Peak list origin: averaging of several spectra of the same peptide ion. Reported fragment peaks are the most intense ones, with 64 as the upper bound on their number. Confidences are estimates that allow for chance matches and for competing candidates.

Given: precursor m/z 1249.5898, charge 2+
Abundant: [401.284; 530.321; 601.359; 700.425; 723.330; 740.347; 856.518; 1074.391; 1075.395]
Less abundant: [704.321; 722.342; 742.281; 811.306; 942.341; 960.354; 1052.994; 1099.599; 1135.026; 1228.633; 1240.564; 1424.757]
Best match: MVYSTC[Carbamidomethyl]SMNPVENEGVVAEILR
Match confidence: 0.99
Alternative assignments: none
Chemical formula: C105H172N28O36S3
Monoisotopic mass: 2497.1651 Da
Explained intensity: 77%
Order not fixed by the main ion series: M1-Y3, S4-C6, S7-M8, P10-V11, N13-E14, G15-V16, I20-R22
Marked peaks: [(401.284, "y(3)"), (530.321, "y(4)"), (601.359, "y(5)"), (700.425, "y(6)"), (742.281, "b(6)"), (811.306, "b(7)-H2O"), (856.518, "y(8)"), (942.341, "b(8)-H2O"), (960.354, "b(8)"), (1052.994, "y(19)++"), (1074.391, "b(9)"), (1075.395, "b(9) 13C"), (1099.599, "y(10)"), (1228.633, "y(11)"), (1240.564, "precursor-H2O++"), (1424.757, "y(13)")]

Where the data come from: Taxon: Zea mays. The method of fragmentation was CID.